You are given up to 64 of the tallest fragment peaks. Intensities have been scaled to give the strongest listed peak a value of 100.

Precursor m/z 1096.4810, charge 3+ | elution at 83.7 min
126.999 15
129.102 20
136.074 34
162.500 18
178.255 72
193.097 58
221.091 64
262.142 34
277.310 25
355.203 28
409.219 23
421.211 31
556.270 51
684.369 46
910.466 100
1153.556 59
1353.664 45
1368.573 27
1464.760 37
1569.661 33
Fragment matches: 262.14 -> y2 +DK, 556.27 -> y4 +FF, 684.37 -> y5 +K, 910.47 -> y7 +PE, 1153.56 -> y9 +NE, 1353.66 -> y11 +SI, 221.09 -> b2 +GY, 421.21 -> b4 +VT, 1368.57 -> b11, 129.10 -> y1-H2O, 193.10 -> a2, 136.07 -> Imm-Y
Assignment: GYVTDM(+15.99)QHYQEM(+15.99)YQQSINEPEKFFDK (confidence 0.90)
Modifications: oxidation on M6 and oxidation on M12 | Formula: C145H207N35O49S2 | Error: -0.4 ppm | Explained intensity: 69% | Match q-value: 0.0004 | Precursor neutral mass: 3286.421 Da

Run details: Protease used: trypsin. These are HCD spectra.